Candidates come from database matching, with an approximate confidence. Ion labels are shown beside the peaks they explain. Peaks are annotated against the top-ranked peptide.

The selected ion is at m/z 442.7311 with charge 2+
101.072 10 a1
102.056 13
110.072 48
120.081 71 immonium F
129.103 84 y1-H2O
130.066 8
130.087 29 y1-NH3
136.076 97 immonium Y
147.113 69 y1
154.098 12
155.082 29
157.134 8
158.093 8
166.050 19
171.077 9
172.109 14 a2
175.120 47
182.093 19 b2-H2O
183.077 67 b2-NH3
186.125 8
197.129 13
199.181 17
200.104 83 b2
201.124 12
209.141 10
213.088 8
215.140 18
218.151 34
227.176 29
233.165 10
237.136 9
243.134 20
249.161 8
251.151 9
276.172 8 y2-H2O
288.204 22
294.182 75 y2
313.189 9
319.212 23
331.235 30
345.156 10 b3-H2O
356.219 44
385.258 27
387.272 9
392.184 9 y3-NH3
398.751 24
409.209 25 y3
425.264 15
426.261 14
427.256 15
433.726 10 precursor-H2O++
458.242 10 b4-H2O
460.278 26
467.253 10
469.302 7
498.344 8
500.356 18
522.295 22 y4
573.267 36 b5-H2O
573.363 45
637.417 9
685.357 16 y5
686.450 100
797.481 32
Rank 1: QAYLDFK - secure, 99%
Theoretical neutral mass: 883.4440 Da
Precursor mass error: +4.2 ppm
Matched intensity: 46%
Protein: DnaJ homolog subfamily C member 9 (DNAJC9, Q8WXX5)

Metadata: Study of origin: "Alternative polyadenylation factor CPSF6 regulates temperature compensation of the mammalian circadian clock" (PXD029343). Species: Homo sapiens. Experimental condition: strain: U-2 OS; material: cells. The protein sample was treated with trypsin for digestion. The instrument was Q Exactive HF, and the fragmentation method was HCD.